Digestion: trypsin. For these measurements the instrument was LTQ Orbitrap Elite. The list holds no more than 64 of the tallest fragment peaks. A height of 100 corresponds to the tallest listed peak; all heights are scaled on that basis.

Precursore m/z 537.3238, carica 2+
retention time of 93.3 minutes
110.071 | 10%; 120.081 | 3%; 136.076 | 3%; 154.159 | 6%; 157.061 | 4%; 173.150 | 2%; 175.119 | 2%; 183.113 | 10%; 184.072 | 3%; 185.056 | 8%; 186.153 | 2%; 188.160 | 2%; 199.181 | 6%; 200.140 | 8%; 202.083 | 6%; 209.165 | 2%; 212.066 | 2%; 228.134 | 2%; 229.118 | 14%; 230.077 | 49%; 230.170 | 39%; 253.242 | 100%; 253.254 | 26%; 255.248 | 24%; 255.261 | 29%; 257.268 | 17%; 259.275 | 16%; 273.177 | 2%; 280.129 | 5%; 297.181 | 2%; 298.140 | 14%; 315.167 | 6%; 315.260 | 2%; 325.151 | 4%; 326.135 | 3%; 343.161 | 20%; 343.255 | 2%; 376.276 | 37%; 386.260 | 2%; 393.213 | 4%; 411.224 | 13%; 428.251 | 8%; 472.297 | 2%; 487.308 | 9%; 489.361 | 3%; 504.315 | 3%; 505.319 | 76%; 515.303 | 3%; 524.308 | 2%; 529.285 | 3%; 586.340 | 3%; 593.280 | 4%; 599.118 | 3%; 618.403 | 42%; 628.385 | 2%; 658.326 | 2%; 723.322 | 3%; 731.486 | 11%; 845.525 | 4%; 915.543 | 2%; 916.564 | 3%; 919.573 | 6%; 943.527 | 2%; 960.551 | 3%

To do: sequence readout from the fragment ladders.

The precursor ion (m/z 537.3238, charge 2+) has a neutral mass of 1072.633 Da.

Stepping through the y ions from the C-terminus, beginning from water plus a proton (19.018):
y1 376.276: +357.258 = K(+229.16)
y2 505.319: +129.043 = E
y3 618.403: +113.084 = L/I
y4 731.486: +113.083 = L/I
y5 845.525: +114.039 = N
y6 960.551: +115.026 = D
Spacing between the final y ion and MH+: 113.09 = L/I

Stepping through the b ions from the N-terminus, beginning from a proton (1.007):
b2 229.118: +228.111 = a mass that would fit D + L/I, or E + V, or M + P
b3 343.161: +114.043 = N

LDNLIEK(+229.16) is the matched peptide, and its calculated mass is 1072.633 Da. Note that the steps do not separate L from I.

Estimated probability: 0.99
Fragment ions:
m/z 376.276: y1 +K(+229.16)
m/z 505.319: y2 +E
m/z 618.403: y3 +I
m/z 731.486: y4 +L
m/z 845.525: y5 +N
m/z 960.551: y6 +D
m/z 229.118: b2 +LD
m/z 343.161: b3 +N
m/z 487.308: y2-H2O
m/z 943.527: y6-NH3
m/z 325.151: b3-H2O
m/z 326.135: b3-NH3
m/z 315.167: a3
m/z 230.170: tag ion